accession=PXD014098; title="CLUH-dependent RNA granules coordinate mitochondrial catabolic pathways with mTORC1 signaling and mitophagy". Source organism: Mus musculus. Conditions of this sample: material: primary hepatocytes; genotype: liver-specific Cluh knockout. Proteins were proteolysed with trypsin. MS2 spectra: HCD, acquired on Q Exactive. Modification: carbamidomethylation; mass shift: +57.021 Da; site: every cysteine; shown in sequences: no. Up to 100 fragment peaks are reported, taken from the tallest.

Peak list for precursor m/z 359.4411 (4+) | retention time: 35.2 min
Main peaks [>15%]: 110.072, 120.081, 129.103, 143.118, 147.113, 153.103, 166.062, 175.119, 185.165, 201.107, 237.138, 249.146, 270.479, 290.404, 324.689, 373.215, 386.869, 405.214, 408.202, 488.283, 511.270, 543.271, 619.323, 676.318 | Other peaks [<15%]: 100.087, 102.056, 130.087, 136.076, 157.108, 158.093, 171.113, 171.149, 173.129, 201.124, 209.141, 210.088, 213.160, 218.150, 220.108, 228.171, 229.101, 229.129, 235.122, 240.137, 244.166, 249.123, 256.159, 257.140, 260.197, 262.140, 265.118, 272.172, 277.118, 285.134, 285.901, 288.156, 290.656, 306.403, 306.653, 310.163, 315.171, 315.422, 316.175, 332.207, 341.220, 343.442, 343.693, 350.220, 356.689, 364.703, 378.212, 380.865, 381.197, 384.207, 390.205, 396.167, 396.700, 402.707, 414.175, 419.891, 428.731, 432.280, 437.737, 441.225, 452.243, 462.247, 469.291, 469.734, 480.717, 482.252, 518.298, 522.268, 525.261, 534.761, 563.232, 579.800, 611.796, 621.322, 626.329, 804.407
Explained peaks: {"102.056": "immonium E", "110.072": "immonium H", "120.081": "immonium F", "157.108": "y1-H2O", "158.093": "y1-NH3", "175.119": "y1", "185.165": "a2", "213.160": "b2", "249.146": "b4²⁺", "256.159": "y4-CH4SO²⁺", "270.479": "y6³⁺", "272.172": "y2", "288.156": "y4²⁺", "306.403": "y9⁴⁺", "306.653": "y9⁴⁺+i", "324.689": "y5-CH4SO²⁺", "332.207": "b3-H2O", "343.442": "precursor-CH4SO⁴⁺", "343.693": "precursor-CH4SO⁴⁺+i", "350.220": "b3", "356.689": "y5²⁺", "373.215": "y6-CH4SO²⁺", "384.207": "int(VHF)", "396.167": "int(HFE-H2O)", "396.700": "y6-NH3²⁺", "405.214": "y6²⁺", "408.202": "y9³⁺", "414.175": "int(HFE)", "437.737": "y7-CH4SO²⁺", "441.225": "y10³⁺", "469.734": "y7²⁺", "511.270": "y8-CH4SO²⁺", "534.761": "y8-NH3²⁺", "543.271": "y8²⁺", "579.800": "y9-CH4SO²⁺", "611.796": "y9²⁺", "626.329": "b5"}
Sequence: LVHFEPHM[Oxidation]RPR, probability 99%
Mods: oxidation on M8; Chemical formula: C64H99N21O15S; Precursor mass error: +0.2 ppm; Protein: Mitochondrial amidoxime-reducing component 1 (Mtarc1, Q9CW42); Species: Mus musculus; Precursor neutral mass: 1433.735 Da